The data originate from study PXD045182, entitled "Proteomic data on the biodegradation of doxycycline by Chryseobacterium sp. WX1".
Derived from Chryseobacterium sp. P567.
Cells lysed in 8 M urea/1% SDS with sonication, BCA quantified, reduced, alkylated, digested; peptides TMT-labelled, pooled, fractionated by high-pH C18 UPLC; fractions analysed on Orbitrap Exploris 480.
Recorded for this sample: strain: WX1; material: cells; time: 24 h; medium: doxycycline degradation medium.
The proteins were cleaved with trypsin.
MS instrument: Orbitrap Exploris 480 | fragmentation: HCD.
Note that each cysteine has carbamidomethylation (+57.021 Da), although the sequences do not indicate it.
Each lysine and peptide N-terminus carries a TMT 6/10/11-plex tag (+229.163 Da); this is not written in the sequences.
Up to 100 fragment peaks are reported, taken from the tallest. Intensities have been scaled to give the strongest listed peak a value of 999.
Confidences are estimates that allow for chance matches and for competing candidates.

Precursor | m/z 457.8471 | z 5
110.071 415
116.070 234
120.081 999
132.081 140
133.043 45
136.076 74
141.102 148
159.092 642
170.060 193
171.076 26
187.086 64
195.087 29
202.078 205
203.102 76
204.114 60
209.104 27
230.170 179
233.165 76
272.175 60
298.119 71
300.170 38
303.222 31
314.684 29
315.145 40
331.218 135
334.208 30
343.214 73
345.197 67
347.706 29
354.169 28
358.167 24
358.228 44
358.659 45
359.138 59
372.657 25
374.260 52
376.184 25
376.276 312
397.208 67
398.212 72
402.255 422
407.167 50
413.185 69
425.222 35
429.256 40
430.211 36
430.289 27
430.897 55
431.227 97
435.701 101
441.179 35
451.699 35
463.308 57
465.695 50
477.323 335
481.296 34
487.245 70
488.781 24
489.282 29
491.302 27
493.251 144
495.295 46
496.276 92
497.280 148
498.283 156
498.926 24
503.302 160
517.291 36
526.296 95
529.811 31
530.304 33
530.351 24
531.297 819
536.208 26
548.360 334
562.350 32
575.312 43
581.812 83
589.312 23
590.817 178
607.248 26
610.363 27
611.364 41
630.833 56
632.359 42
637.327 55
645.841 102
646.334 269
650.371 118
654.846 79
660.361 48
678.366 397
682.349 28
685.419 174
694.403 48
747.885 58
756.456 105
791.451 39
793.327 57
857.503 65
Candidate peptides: {"TAEFLWQEGHTAHATK": "99%"}
PTMs: only the fixed ones; Elemental formula: C98[13C]8H159N25[15N]2O29; Theoretical neutral mass: 2284.2006 Da; Intensity explained: 65%; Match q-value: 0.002
Peak labels:
ion	m/z
imm. H	110.071
imm. F	120.081
imm. W	159.092
int GH	195.087
int AH	209.104
cleaved tag	230.170
int LW-CO	272.175
int LW	300.170
a1	303.222
int WQ	315.145
b1	331.218
y4-H2O²⁺	334.208
y4²⁺	343.214
a2	374.260
y1	376.276
b2	402.255
y6²⁺	429.256
y2	477.323
y7-H2O²⁺	488.781
y11³⁺	498.926
a3	503.302
y8-H2O²⁺	517.291
y8²⁺	526.296
y3-H2O	530.351
b3	531.297
y3	548.360
y9-H2O²⁺	581.812
y9²⁺	590.817
y10-H2O²⁺	645.841
y10-NH3²⁺	646.334
a4	650.371
y10²⁺	654.846
b4-H2O	660.361
b4	678.366
y4	685.419
y11²⁺	747.885
y5	756.456
b5	791.451
y6	857.503